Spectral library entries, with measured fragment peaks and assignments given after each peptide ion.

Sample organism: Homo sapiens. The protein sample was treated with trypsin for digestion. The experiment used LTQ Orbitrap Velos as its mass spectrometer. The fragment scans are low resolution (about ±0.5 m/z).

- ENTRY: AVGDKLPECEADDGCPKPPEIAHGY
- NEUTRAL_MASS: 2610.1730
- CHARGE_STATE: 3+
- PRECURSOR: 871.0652
|| m/z || int || ion ||
|| 376.15 || 0.11 || y_3 ||
|| 442.29 || 0.04 || y_8 2+ ||
|| 447.11 || 0.04 || y_4 ||
|| 471.21 || 0.08 || b_5 ||
|| 554.68 || 0.07 ||  ||
|| 555.38 || 0.05 ||  ||
|| 560.18 || 0.07 || y_5 ||
|| 566.28 || 0.13 || b_6-H2O ||
|| 567.33 || 0.04 ||  ||
|| 584.29 || 0.44 || b_6 ||
|| 585.33 || 0.16 || b_6 isotope ||
|| 625.73 || 0.17 || y_12-H2O 2+ ||
|| 626.26 || 0.10 ||  ||
|| 626.89 || 0.04 ||  ||
|| 634.72 || 0.13 || y_12 2+ ||
|| 635.28 || 0.11 ||  ||
|| 635.87 || 0.04 ||  ||
|| 645.11 || 0.05 ||  ||
|| 676.71 || 0.04 ||  ||
|| 692.21 || 0.13 ||  ||
|| 692.93 || 0.14 ||  ||
|| 714.34 || 0.05 ||  ||
|| 715.24 || 0.04 ||  ||
|| 733.45 || 0.05 ||  ||
|| 752.49 || 0.04 || b_15 2+ ||
|| 757.18 || 0.15 || y_21 3+ ||
|| 760.13 || 0.04 ||  ||
|| 782.59 || 0.19 ||  ||
|| 785.24 || 0.05 || y_15 2+ ||
|| 785.89 || 0.16 ||  ||
|| 786.67 || 0.05 ||  ||
|| 789.94 || 0.03 ||  ||
|| 791.85 || 0.55 || b_23 3+ or b_16-H2O 2+ ||
|| 792.43 || 0.09 ||  ||
|| 794.09 || 0.03 ||  ||
|| 797.06 || 0.06 ||  ||
|| 804.84 || 0.10 ||  ||
|| 805.59 || 0.04 ||  ||
|| 808.86 || 0.06 ||  ||
|| 810.68 || 0.38 || b_24 3+ ||
|| 811.26 || 0.31 ||  ||
|| 814.55 || 0.35 || y_23 3+ ||
|| 815.17 || 0.08 ||  ||
|| 817.23 || 0.10 ||  ||
|| 830.12 || 0.04 ||  ||
|| 845.93 || 0.04 ||  ||
|| 847.03 || 0.05 ||  ||
|| 847.70 || 0.03 ||  ||
|| 848.93 || 0.04 ||  ||
|| 849.91 || 0.04 || y_16 2+ ||
|| 856.09 || 0.04 ||  ||
|| 859.05 || 0.12 ||  ||
|| 859.72 || 0.24 ||  ||
|| 883.38 || 0.41 || y_8 ||
|| 884.35 || 0.19 || y_8 isotope ||
|| 885.42 || 0.04 ||  ||
|| 895.48 || 0.06 || b_9-H2O ||
|| 901.54 || 0.06 || y_17 2+ ||
|| 920.28 || 0.05 ||  ||
|| 997.08 || 0.03 ||  ||
|| 1005.34 || 0.11 || y_19-H2O 2+ ||
|| 1005.84 || 0.14 ||  ||
|| 1006.38 || 0.09 ||  ||
|| 1014.36 || 0.82 || y_19 2+ ||
|| 1015.05 || 1.00 ||  ||
|| 1015.93 || 0.09 ||  ||
|| 1016.97 || 0.04 ||  ||
|| 1026.66 || 0.17 || b_20 2+ ||
|| 1027.37 || 0.05 ||  ||
|| 1061.85 || 0.07 ||  ||
|| 1062.70 || 0.06 ||  ||
|| 1070.89 || 0.19 ||  ||
|| 1071.41 || 0.19 || y_20 2+ ||
|| 1071.92 || 0.15 ||  ||
|| 1072.50 || 0.06 ||  ||
|| 1074.71 || 0.04 ||  ||
|| 1082.83 || 0.10 || b_21 2+ ||
|| 1083.69 || 0.05 ||  ||
|| 1108.52 || 0.15 || y_10 ||
|| 1109.53 || 0.16 || b_22-H2O 2+ ||
|| 1110.29 || 0.12 ||  ||
|| 1118.42 || 0.25 ||  ||
|| 1118.95 || 0.40 || b_22 2+ ||
|| 1119.46 || 0.21 ||  ||
|| 1120.02 || 0.08 ||  ||
|| 1135.21 || 0.10 || y_21 2+ ||
|| 1145.28 || 0.04 ||  ||
|| 1163.10 || 0.04 ||  ||
|| 1220.89 || 0.05 ||  ||
|| 1221.67 || 0.12 ||  ||
|| 1228.50 || 0.13 || b_12 ||
|| 1229.47 || 0.06 || b_12 isotope ||
|| 1268.56 || 0.05 || y_12 ||
|| 1343.50 || 0.20 || b_13 ||
|| 1344.59 || 0.09 || b_13 isotope ||
|| 1383.51 || 0.04 ||  ||
|| 1503.55 || 0.18 || b_15 ||
|| 1504.52 || 0.10 || b_15 isotope ||
|| 1505.52 || 0.07 ||  ||
|| 1653.53 || 0.03 ||  ||
$$$$
Conf.: 0.99